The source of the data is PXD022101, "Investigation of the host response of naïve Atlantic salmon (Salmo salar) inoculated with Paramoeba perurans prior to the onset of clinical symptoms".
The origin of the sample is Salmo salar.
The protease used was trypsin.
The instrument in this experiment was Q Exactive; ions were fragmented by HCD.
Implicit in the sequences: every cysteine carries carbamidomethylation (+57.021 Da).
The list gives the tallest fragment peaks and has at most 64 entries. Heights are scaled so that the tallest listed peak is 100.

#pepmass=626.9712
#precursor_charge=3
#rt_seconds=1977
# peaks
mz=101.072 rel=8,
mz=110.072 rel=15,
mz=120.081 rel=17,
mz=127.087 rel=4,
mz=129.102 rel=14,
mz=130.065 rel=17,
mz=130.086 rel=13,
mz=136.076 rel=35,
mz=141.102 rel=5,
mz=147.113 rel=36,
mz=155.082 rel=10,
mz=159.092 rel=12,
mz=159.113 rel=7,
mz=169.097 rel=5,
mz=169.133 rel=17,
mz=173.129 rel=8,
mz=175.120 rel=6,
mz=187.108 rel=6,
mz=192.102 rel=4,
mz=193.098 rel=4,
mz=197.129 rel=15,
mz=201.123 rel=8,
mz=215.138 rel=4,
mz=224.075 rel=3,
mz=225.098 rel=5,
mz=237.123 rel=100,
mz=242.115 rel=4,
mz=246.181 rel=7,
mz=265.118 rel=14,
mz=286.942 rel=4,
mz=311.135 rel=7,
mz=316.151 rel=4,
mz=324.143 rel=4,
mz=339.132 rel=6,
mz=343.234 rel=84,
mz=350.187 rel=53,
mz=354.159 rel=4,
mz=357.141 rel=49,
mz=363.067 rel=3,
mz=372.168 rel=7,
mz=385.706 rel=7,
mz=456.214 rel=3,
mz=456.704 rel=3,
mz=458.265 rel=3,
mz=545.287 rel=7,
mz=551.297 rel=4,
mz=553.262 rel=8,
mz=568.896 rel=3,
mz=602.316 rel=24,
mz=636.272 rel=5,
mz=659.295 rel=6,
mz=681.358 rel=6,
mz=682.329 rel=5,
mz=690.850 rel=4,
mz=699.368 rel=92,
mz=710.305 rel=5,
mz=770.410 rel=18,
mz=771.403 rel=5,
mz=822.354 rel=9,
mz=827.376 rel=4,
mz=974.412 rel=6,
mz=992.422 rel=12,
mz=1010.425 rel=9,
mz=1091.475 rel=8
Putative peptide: TYFSHWTSVAPGSDPVK 0.99
Molecular formula: C87H123N21O26; Intensity explained: 83%; Cleavages seen: 12 of 16; From protein: Hemoglobin subunit alpha-4 (HBA4, C0H789); Residues: 42-58; Protein's organism: Salmo salar; Order not fixed by the main ion series: T1-Y2, F3-S4, T7-V9
Peak identities: y1 at 147.11; y2 at 246.18; y3 at 343.23; y4 at 458.27; y5 at 545.29; y6 at 602.32; y7 at 699.37; y7²⁺ at 350.19; y8 at 770.41; y8²⁺ at 385.71; y13²⁺ at 690.85; b2 at 265.12; b5 at 636.27; b6 at 822.35; y1-H2O at 129.10; y1-NH3 at 130.09; y7-H2O at 681.36; b8-H2O at 992.42; a2 at 237.12; internal PG-CO at 127.09; internal AP-CO at 141.10; internal PG at 155.08; internal SV-CO at 159.11; internal AP at 169.10; internal PV-CO at 169.13; internal SV at 187.11; internal PV at 197.13; internal SH at 225.10; internal PGS at 242.12; internal HW at 324.14; internal FSH-H2O at 354.16; internal PGSD at 357.14; internal FSH at 372.17; internal PGSDPV at 553.26; immonium H at 110.07; immonium F at 120.08; immonium Y at 136.08; immonium W at 159.09